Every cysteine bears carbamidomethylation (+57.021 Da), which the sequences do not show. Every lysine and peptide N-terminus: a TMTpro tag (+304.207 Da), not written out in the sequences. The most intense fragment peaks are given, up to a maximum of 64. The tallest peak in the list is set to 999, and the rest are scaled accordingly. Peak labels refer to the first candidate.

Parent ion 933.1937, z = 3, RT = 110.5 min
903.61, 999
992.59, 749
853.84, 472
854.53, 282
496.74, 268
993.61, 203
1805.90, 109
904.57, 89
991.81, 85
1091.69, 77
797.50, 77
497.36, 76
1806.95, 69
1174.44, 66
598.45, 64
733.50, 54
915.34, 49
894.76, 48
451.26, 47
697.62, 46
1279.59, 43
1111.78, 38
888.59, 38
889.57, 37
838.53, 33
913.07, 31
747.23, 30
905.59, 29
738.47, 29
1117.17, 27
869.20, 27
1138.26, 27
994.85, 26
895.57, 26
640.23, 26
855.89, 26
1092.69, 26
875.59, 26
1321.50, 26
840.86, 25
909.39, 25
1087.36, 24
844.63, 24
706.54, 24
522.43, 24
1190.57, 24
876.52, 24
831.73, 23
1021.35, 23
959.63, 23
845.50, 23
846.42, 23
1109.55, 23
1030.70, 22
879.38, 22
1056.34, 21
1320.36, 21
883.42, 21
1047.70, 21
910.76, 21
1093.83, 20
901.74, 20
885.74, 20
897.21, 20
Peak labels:
451.26	y1
598.45	y2
992.59	y6
496.74	y6(2+)
1091.69	y7
909.39	y13(2+)
879.38	b6
1109.55	b8
1279.59	b10
733.50	b11(2+)
797.50	b12(2+)
853.84	b13(2+)
1805.90	b14
903.61	b14(2+)
991.81	b16-H2O(2+)
993.61	y6 13C
1092.69	y7 13C
1806.95	b14 13C
First choice: TTDSGLTEGIWQLVPPSLFK (probable)
Mods: only the fixed ones | Elemental formula: C117[13C]14H207N25[15N]4O37 | Theoretical neutral mass: 2796.5559 Da | Mass error: +1.2 ppm | Backbone bonds with an ion: 10 of 19 | Protein: BRCA1-A complex subunit RAP80 (UIMC1, Q96RL1) | Observed mass: 2796.559 Da | Stretches of unproven order: T1-L6, G9-I10, P15-L18

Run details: Sampled organism(s): Homo sapiens. The sample: material: retina (macular punch inferior to fovea); mixed in multiplex: post-mortem interval 12 h and 18 h, 7 donors; fraction: high pH fraction 35% acetonitrile. The protein sample was treated with trypsin for digestion. Mass spectrometer Orbitrap Eclipse, fragmentation CID. The fragment scans are low resolution (about ±0.5 m/z).